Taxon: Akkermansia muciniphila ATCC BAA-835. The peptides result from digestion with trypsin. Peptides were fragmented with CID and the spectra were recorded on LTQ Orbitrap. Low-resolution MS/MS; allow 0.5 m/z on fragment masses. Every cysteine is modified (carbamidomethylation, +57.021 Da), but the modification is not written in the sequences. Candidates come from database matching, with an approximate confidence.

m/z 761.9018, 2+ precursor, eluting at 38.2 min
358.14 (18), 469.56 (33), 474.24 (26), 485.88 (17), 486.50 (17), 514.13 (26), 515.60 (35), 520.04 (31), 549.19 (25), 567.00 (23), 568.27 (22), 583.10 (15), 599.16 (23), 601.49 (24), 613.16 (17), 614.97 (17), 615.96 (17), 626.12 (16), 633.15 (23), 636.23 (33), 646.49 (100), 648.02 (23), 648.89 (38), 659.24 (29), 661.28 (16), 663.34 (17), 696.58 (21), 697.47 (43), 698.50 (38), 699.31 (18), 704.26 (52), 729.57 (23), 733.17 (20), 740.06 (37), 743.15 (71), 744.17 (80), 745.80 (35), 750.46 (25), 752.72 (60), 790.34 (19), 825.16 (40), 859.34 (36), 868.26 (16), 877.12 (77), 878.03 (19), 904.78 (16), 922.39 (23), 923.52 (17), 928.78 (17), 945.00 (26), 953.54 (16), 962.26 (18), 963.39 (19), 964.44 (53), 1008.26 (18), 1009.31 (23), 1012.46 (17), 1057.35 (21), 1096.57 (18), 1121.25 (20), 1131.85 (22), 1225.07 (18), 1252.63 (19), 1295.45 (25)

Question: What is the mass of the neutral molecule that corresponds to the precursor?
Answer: Mass (neutral) 1521.789 Da, computed as (m/z − 1.00728) × 2.

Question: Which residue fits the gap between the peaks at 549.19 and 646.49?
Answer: For a gap of 97.30, the match is proline (P), with residue mass 97.05.

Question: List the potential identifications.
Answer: LIAESSYLPTSWR (99%)

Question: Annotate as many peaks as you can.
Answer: y4 = 549.19 | y5 = 646.49 | y7 = 922.39 | y8 = 1009.31 | y9 = 1096.57 | y10++ = 613.16 | y11++ = 648.89 | b5 = 514.13 | b8 = 877.12 | b6-H2O = 583.10 | b8-H2O = 859.34 | b10-H2O = 1057.35 | precursor-H2O++ = 752.72 | b8 M+1 = 878.03 | y7 M+1 = 923.52

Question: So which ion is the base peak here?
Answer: m/z 646.49 corresponds to y5, i.e. the last 5 residues (PTSWR), charge 1+.